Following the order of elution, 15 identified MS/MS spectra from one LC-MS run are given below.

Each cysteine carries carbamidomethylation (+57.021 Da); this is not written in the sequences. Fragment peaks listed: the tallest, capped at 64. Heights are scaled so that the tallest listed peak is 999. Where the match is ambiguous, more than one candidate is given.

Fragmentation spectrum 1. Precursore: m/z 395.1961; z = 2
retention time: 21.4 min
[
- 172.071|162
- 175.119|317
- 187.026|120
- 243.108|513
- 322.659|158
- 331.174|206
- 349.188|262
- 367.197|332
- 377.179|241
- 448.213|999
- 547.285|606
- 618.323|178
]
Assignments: y1 +R (175.119); y3 +SD (377.179); y4 +A (448.213); y5 +V (547.285); y6 +A (618.323); b2 +NG (172.071); b3 +A (243.108)
Candidate sequences: {"NGAVASDR": "99%"}
Source protein: Outer membrane porin (SPO3430, Q5LMY2); Residues: 188-195

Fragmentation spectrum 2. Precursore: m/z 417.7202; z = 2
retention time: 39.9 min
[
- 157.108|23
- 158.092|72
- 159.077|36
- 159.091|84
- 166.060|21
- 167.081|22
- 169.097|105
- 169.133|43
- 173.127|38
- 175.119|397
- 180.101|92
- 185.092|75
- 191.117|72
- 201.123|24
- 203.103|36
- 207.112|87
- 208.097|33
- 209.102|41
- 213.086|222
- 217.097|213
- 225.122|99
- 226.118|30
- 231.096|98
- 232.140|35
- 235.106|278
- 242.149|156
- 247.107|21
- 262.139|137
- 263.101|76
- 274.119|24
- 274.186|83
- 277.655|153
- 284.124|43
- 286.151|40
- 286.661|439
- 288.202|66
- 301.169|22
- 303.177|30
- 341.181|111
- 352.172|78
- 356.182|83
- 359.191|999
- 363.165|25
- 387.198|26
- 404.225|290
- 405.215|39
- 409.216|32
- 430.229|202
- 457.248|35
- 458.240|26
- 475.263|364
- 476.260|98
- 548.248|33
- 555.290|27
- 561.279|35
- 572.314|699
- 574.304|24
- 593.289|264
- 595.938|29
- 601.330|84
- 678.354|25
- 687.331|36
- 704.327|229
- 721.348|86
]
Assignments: y2 +DK (262.139); y3 +P (359.191); y4 +A (430.229); y5 +Y (593.289); y6 +Q (721.348); b2 +IQ (242.149); b3 +Y (405.215); y3-H2O (341.181); y6-NH3 (704.327); y6-H2O++ (352.172); b2-NH3 (225.122); b3-H2O (387.198); b4-H2O (458.240); b5-H2O (555.290); internal-APD (284.124); internal-QYA (363.165)
Candidate sequences: {"IQYAPDK": "99%"}
Source protein: Phosphate transporter (SPO0967, Q5LUT5); Residues: 222-228

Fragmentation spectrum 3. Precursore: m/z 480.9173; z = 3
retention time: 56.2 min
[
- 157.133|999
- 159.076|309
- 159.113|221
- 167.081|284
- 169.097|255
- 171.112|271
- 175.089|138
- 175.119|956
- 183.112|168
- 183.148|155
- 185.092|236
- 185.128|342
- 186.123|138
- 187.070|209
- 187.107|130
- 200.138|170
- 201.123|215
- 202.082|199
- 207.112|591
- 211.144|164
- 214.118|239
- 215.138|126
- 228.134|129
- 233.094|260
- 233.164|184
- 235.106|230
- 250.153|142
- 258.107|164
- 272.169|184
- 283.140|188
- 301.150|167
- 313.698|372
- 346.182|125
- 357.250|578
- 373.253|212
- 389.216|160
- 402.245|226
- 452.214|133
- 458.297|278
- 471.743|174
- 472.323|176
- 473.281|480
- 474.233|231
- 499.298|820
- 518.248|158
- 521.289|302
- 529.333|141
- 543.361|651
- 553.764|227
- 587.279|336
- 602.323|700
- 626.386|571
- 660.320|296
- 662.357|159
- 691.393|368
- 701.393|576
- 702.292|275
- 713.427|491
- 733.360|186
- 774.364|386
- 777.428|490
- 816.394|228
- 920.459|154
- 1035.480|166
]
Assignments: y3 +PIK (357.250); y4 +T (458.297); y5 +A (529.333); y6 +P (626.386); y6++ (313.698); b2 +VN (214.118); b3 +S (301.150); b3-H2O (283.140); a2 (186.123)
Candidate sequences: {"VNSVDADNPATPIK": "90%"}
Source protein: Polyamine ABC trasnporter, periplasmic polyamine-binding protein (SPO3473, Q5LMT9); Residues: 53-66
Likely interfering peptide: ALSM[Oxidation]AVVVR (2+), giving y1 (175.119); b2 (185.128); y3 (373.253); y4 (472.323); y5 (543.361); y7 (777.428)

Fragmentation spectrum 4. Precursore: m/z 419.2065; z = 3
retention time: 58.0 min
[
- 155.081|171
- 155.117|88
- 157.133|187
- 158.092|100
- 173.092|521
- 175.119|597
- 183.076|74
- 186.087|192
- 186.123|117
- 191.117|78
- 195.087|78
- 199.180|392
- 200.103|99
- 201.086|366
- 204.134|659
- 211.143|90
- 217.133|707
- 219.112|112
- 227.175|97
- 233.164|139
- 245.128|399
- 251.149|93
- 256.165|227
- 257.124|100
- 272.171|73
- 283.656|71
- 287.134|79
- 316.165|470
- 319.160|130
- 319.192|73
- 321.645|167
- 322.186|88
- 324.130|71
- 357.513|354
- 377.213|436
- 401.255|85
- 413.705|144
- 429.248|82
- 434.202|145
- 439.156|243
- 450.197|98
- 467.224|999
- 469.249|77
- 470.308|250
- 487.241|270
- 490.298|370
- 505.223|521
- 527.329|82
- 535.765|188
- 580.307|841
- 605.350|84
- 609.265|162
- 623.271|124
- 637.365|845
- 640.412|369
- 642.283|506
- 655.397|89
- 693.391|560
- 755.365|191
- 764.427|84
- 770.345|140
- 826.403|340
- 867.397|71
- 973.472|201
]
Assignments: y2 +GK (204.134); y3 +D (319.160); y5 +GE (505.223); y6 +H (642.283); y6++ (321.645); y7 +L (755.365); y8 +A (826.403); y8++ (413.705); y9 +F (973.472); y9++ (487.241); y10++ +P (535.765); y10+++ (357.513); b3 +GGA (186.087); y2-H2O (186.123); a3 (158.092); internal-APF (316.165); internal-ALH (322.186); internal-HGE (324.130); internal-PFAL (429.248); internal-HGED (439.156)
Candidate sequences: {"GGAPFALHGEDGK": "99%"}
Source protein: Uncharacterized protein (SPO0355, Q5LXD5); Residues: 313-325

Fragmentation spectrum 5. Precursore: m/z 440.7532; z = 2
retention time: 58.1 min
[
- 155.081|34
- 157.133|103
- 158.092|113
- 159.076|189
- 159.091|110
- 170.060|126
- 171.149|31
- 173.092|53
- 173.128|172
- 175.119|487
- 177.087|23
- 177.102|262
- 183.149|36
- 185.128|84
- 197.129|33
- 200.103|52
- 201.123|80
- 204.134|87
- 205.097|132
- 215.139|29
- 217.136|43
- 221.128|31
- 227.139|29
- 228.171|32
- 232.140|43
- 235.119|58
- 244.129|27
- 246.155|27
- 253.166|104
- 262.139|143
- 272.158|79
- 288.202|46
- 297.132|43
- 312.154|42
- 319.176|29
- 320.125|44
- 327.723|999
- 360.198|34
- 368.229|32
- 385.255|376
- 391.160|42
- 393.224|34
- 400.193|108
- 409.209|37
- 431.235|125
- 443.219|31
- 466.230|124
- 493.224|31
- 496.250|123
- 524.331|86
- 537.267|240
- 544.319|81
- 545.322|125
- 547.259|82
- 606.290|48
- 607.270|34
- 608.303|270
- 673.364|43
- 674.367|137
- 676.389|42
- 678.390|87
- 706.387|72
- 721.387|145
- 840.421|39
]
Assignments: y1 +R (175.119); y2 +L (288.202); y3 +P (385.255); y5++ +IR (327.723); b4 (496.250); b6 +PL (706.387); y1-NH3 (158.092); y3-NH3 (368.229); y4-NH3 (524.331); a3 (312.154); a6 (678.390)
Candidate sequences: {"[Gln->pyro-Glu]-QDIRPLR": "90%"}
Source protein: Homoserine O-acetyltransferase (metAA, Q5LSN6); Residues: 31-37
Likely interfering peptide: GFEIAQGR (2+), giving b2 (205.097); y2 (232.140); y3 (360.198); y4 (431.235); y5 (544.319); y6 (673.364)

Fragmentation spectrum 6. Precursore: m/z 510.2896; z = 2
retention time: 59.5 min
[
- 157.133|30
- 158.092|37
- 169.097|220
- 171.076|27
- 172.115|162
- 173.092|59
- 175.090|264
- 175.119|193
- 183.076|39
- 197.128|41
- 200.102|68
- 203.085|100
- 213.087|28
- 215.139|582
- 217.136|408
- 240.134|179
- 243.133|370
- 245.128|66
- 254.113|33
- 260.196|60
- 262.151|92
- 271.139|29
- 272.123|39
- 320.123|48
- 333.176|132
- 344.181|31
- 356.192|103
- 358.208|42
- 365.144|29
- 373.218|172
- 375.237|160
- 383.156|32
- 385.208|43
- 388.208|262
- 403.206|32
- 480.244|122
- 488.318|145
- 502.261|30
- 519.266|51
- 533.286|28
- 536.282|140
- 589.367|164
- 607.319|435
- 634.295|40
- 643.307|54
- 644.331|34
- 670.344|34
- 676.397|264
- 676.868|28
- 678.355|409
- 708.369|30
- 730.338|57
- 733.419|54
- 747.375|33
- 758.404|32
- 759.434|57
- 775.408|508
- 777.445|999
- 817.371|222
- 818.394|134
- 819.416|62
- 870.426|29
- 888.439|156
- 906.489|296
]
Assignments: y1 +R (175.119); y2 +S (262.151); y3 +I (375.237); y4 +I (488.318); y5 +T (589.367); y6 +S (676.397); y7 +T (777.445); y8 +E (906.489); b2 +IE (243.133); b3 +T (344.181); y1-NH3 (158.092); y3-NH3 (358.208); y7-H2O (759.434); a2 (215.139)
Candidate sequences: {"IETSTIISR": "99%"}
Source protein: Outer membrane protein assembly factor BamA (bamA, Q5LSU6); Residues: 61-69

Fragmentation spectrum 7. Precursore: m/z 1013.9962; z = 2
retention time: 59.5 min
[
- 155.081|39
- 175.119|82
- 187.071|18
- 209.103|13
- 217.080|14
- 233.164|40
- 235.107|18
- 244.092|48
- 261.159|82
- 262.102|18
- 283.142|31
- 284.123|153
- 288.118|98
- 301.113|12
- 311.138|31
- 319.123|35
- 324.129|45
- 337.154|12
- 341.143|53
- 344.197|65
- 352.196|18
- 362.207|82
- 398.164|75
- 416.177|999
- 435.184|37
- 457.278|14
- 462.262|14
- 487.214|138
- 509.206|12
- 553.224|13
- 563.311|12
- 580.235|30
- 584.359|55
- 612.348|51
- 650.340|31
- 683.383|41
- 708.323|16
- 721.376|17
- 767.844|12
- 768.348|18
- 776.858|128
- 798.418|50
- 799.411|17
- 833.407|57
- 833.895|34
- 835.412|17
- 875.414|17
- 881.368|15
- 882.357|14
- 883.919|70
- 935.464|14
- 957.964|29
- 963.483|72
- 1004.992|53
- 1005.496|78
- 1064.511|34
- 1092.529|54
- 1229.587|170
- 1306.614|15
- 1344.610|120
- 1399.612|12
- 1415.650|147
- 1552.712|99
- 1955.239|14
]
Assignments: y1 +R (175.119); y4 +STV (462.262); y5 +T (563.311); y6 +S (650.340); y7 +A (721.376); y8 +N (835.412); y9 +Q (963.483); y10 +E (1092.529); y11 +H (1229.587); y12 +D (1344.610); y13 +A (1415.650); y13++ (708.323); y14 +H (1552.712); y14++ (776.858); y15++ +L (833.407); y16++ +T (883.919); b2 +IF (261.159); b3 +T (362.207); b5 +LH (612.348); b6 +A (683.383); b7 +D (798.418); b8 +H (935.464); b9 +E (1064.511); b11 +QN (1306.614); y14-H2O++ (767.844); y14-NH3++ (768.348); y16-NH3++ (875.414); b3-H2O (344.197); b4-H2O (457.278); a2 (233.164); p-H2O++ (1004.992); p-NH3++ (1005.496); internal-AD (187.071); internal-HA (209.103); internal-HAD (324.129); internal-TLH (352.196); internal-HEQN (509.206)
Candidate sequences: {"IFTLHADHEQNASTSTVR": "99%"}

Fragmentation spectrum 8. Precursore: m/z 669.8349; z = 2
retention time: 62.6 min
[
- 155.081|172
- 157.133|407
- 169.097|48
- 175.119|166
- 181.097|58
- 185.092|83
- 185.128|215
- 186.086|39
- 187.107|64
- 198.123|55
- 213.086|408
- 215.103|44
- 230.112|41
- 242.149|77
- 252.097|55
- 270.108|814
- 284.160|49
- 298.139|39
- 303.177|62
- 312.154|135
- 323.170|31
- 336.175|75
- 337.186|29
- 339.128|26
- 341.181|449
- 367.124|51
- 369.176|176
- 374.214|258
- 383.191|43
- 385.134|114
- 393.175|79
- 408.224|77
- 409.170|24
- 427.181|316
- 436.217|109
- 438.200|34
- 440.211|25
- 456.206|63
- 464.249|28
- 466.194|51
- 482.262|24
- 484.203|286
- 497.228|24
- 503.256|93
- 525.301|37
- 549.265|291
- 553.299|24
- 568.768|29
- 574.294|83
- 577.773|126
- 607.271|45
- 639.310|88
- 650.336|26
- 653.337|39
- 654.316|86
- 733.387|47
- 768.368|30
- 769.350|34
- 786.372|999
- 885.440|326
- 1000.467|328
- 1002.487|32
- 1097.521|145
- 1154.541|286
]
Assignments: y1 +R (175.119); y2 +Q (303.177); y3 +A (374.214); y4 +E (503.256); y5 +A (574.294); y6++ +P (336.175); y7 +D (786.372); y8 +V (885.440); y9 +D (1000.467); y10 +P (1097.521); y10++ (549.265); y11 +G (1154.541); y11++ (577.773); b2 +AL (185.128); b3 +G (242.149); b6 +PDV (553.299); y6-H2O (653.337); y6-NH3 (654.316); y7-H2O (768.368); y7-NH3 (769.350); y11-H2O++ (568.768); b5-H2O (436.217); a2 (157.133); a6 (525.301); internal-GP (155.081); internal-PA (169.097); internal-PD-CO (185.092); internal-DV-CO (187.107); internal-PD (213.086); internal-DV (215.103); internal-GPD (270.108); internal-PAE (298.139); internal-PDV (312.154); internal-GPDV (369.176); internal-LGPD (383.191); internal-PDVD (427.181)
Candidate sequences: {"ALGPDVDPAEAQR": "99%"}
Source protein: Lipoprotein, putative (SPO1154, Q5LUA1); Residues: 39-51

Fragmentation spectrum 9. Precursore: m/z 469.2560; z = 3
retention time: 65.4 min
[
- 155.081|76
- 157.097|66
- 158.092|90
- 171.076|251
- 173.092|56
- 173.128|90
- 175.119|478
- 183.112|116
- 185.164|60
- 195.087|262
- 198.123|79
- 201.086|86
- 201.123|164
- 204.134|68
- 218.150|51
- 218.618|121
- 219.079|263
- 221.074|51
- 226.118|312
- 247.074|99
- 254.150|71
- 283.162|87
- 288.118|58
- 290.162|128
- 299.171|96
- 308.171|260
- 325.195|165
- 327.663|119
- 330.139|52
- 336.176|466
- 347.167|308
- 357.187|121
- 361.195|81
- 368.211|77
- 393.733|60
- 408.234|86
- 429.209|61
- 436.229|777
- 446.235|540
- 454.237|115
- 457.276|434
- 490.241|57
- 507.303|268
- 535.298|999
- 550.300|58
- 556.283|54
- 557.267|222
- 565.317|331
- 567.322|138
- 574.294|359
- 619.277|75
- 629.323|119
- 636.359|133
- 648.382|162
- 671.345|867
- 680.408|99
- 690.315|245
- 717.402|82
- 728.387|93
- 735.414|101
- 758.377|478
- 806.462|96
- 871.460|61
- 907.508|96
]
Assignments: y1 +R (175.119); y3 +GD (347.167); y4 +V (446.235); y5 +Q (574.294); y6 +P (671.345); y6++ (336.176); y7 +S (758.377); y8 +L (871.460); b2 +HG (195.087); b3 +I (308.171); b4 +Q (436.229); b4++ (218.618); b5 +V (535.298); b6 +L (648.382); b7 +S (735.414); b7++ (368.211); y1-NH3 (158.092); y3-NH3 (330.139); y4-NH3 (429.209); y5-H2O (556.283); y5-NH3 (557.267); y6-NH3++ (327.663); b3-H2O (290.162); b7-H2O (717.402); b11-NH3++ (550.300); a4 (408.234); a5 (507.303); internal-VG (157.097); internal-LS-CO (173.128); internal-LS-H2O (183.112); internal-PQ-CO (198.123); internal-LS (201.123); internal-PQ (226.118); internal-GIQ (299.171)
Candidate sequences: {"HGIQVLSPQVGDR": "99%"}
Source protein: Protein GrpE (grpE, Q5LWF4); Residues: 125-137

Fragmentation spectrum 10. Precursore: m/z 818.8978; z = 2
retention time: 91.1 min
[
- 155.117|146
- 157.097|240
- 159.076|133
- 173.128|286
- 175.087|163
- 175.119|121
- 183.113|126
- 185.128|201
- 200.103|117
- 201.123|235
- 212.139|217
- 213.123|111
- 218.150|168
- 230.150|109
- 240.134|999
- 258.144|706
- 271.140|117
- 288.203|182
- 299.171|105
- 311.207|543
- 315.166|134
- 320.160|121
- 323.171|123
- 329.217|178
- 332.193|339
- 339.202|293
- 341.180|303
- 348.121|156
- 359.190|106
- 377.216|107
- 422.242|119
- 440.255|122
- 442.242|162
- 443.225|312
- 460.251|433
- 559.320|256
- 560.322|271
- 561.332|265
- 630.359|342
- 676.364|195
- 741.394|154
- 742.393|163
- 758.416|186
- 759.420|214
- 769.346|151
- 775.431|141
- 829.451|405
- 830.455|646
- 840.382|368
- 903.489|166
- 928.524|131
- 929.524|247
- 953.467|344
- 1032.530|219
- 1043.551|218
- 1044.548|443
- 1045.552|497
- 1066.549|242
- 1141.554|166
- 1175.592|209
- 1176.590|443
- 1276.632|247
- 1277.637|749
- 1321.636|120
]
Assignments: y1 +R (175.119); y7 (769.346); y8 +A (840.382); y9 +I (953.467); y10 +L (1066.549); a2 (175.087)
Candidate sequences: {"MADGPVLIASYSEGAR": "90%"}
Source protein: Transcription-repair-coupling factor (mfd, Q5LRQ1); Residues: 375-390

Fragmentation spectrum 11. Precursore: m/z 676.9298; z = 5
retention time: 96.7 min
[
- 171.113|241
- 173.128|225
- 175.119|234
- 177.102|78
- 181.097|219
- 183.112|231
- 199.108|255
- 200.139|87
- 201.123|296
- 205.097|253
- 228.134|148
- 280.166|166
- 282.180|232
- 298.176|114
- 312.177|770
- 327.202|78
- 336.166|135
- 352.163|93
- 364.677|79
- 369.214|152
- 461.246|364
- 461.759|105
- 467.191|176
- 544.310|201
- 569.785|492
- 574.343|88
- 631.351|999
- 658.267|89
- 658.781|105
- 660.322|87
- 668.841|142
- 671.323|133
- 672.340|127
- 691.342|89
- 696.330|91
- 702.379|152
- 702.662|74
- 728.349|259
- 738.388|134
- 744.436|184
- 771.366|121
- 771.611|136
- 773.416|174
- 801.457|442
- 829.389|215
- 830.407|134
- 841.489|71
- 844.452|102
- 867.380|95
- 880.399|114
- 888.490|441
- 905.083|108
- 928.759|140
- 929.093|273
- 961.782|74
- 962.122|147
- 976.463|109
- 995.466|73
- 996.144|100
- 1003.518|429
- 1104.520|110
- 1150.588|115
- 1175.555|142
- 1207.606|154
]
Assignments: y1 +R (175.119); y2 +H (312.177); y5 +PFD (671.323); y5++ (336.166); y6 +G (728.349); y6++ (364.677); y7 +T (829.389); y8 +F (976.463); y9 +Q (1104.520); y10 +A (1175.555); y25+++ (867.380); y26+++ +I (905.083); y27+++ +A (928.759); y28+++ +V (961.782); y29+++ +T (995.466); b2 +IS (201.123); b2-H2O (183.112); b3-H2O (282.180); a2 (173.128); internal-VPT-H2O (280.166); internal-VPT (298.176); internal-PTVA (369.214); y27+++ isotope (929.093); y28+++ isotope (962.122)
Candidate sequences: {"ISVPTVAIDGDRDGVDTGTAGHAAQFTGPFDHR": "90%"}
Source protein: Hydrolase, alpha/beta fold family (SPO1499, Q5LTB5); Residues: 235-267
Likely interfering peptide: FGFDSGIGLGTQR (2+), giving b2 (205.097); b3 (352.163); y4 (461.246); b4 (467.191); y6 (631.351); y7 (744.436); y8 (801.457); y9 (888.490); y10 (1003.518); y11 (1150.588); y12 (1207.606)

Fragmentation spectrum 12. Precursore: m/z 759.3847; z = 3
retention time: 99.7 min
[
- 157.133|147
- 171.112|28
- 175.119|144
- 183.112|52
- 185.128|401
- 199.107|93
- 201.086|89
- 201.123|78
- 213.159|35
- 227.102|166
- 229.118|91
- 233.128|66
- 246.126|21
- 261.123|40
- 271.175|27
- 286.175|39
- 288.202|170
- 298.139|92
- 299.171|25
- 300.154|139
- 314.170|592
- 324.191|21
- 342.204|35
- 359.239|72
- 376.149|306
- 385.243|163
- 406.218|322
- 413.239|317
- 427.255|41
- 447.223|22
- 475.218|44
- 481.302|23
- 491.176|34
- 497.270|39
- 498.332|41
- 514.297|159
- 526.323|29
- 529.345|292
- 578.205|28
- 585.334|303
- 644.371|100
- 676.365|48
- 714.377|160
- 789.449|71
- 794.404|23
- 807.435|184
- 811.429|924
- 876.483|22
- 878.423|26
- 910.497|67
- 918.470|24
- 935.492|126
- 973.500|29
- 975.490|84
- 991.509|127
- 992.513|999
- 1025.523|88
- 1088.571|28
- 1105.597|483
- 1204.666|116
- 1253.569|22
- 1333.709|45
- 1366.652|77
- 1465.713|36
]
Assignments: y1 +R (175.119); y2 +L (288.202); y4 +PE (514.297); y5 +A (585.334); y6 +E (714.377); y7 +P (811.429); y7++ (406.218); y8 +V (910.497); y9 +D (1025.523); b6 (676.365); b7 +I (789.449); b8 +S (876.483); b9 +D (991.509); b12 +PYD (1366.652); b13 +V (1465.713); y2-NH3 (271.175); y4-NH3 (497.270); y7-NH3 (794.404); b9-H2O (973.500); internal-PEA (298.139); internal-DPY (376.149); internal-PYDV (475.218); internal-DPYD (491.176)
Candidate sequences: {"IKEFTGISDPYDVPEAPELR": "99%"}
Source protein: Adenylyl-sulfate kinase (sat, Q5LV02); Residues: 523-542
Likely interfering peptide: LAEVIGQYDGLAIR (2+), giving b2 (185.128); b3 (314.170); y3 (359.239); b4 (413.239); b5 (526.323); y5 (529.345); y6 (644.371); y7 (807.435); y8 (935.492); y9 (992.513); y10 (1105.597); y11 (1204.666); y12 (1333.709)

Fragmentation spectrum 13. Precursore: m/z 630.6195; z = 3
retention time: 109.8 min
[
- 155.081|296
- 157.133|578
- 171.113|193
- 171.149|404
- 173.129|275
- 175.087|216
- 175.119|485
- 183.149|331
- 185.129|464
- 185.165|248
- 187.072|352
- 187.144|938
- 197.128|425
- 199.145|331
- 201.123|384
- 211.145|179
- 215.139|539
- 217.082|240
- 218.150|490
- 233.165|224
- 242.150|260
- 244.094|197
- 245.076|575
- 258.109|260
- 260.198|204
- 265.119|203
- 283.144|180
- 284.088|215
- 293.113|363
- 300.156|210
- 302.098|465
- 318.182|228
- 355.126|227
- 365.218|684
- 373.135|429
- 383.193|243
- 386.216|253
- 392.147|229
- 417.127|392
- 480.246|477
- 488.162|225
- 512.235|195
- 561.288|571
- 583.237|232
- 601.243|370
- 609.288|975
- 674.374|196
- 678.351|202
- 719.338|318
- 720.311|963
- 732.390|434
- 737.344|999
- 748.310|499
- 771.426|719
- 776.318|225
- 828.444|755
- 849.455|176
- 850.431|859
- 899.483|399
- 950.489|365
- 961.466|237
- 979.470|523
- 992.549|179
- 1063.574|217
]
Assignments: y2 +AK (218.150); y3 +F (365.218); y4 +D (480.246); y5 +E (609.288); y6 +Q (737.344); y7 +I (850.431); y8 +E (979.470); b2 +IA (185.129); b3 +D (300.156); b6 +EGD (601.243); b7 +F (748.310); y2-NH3 (201.123); y6-H2O (719.338); y8-H2O (961.466); b6-H2O (583.237); a2 (157.133); internal-DEG-H2O (284.088); internal-DEG (302.098); internal-QED-H2O (355.126); internal-QED (373.135); internal-EDF (392.147); internal-DEGD (417.127)
Candidate sequences: {"IADEGDFYEIQEDFAK": "99%"}
Source protein: Propionyl-CoA carboxylase beta chain (pccB, Q5LUG0); Residues: 290-305

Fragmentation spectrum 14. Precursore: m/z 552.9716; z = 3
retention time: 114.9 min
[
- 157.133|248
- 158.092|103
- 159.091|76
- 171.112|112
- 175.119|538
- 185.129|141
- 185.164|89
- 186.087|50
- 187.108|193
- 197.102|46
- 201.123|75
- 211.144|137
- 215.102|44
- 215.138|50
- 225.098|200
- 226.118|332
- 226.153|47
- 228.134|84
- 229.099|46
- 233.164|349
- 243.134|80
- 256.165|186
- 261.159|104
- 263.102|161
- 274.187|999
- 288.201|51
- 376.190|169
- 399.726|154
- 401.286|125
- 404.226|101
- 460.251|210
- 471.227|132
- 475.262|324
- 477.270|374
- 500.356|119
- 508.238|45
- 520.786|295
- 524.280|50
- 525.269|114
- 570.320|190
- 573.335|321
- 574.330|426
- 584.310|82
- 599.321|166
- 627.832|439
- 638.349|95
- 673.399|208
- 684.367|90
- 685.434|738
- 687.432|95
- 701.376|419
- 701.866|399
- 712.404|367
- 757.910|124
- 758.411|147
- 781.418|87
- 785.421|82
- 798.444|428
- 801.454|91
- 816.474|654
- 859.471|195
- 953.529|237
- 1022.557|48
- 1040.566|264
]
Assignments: y1 +R (175.119); y2 +L (288.201); y3 +I (401.286); y4 +V (500.356); y6 +GQ (685.434); y7 +M (816.474); y8 +H (953.529); y8++ (477.270); y9 +S (1040.566); y9++ (520.786); y10++ +V (570.320); y11++ +D (627.832); y13++ +LF (757.910); b3 +AAL (256.165); y1-NH3 (158.092); y9-H2O (1022.557); b6-H2O (599.321); y13++ isotope (758.411)
Candidate sequences: {"AALFDVSHMGQVILR": "90%"}
Source protein: aminomethyltransferase (gcvT, Q5LLH0); Residues: 48-62
Likely interfering peptide: KPMLEIFPQLADVR (3+), giving b2 (226.153); y2 (274.187); y4 (460.251); y5 (573.335); b6 (712.404); y7 (798.444); b7 (859.471)

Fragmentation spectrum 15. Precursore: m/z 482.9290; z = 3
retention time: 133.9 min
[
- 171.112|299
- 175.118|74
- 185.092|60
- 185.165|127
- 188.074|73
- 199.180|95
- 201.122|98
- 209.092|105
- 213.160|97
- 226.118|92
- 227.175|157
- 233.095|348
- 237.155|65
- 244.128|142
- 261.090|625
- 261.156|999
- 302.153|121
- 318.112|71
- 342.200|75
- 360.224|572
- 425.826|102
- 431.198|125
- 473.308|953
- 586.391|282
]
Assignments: y2 +NK (261.156); y3 +V (360.224); y4 +L (473.308); y4++ (237.155); y5 +I (586.391); b2 +GI (171.112); b3 +M (302.153); b4 +E (431.198); y2-NH3 (244.128); internal-LV-CO (185.165); internal-LI-CO (199.180); internal-LV (213.160); internal-LI (227.175); internal-ME-CO (233.095); internal-ME (261.090); internal-MAD (318.112); internal-DLI (342.200)
Candidate sequences: {"GIMEMADLILVNK": "99%"}
Source protein: LAO/AO transport system ATPase (SPO0973, Q5LUT0); Residues: 185-197

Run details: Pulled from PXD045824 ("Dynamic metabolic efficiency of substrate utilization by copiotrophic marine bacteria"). Species in the dataset: Alteromonas macleodii and Ruegeria pomeroyi DSS-3. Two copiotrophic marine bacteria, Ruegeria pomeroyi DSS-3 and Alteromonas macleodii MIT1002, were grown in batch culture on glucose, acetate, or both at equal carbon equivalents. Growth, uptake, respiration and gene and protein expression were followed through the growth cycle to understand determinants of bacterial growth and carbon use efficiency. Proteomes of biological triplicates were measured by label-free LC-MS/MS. Sample details: strain: DSS-3; material: cells; medium: acetate. Protease: trypsin. Data were collected on Orbitrap Fusion.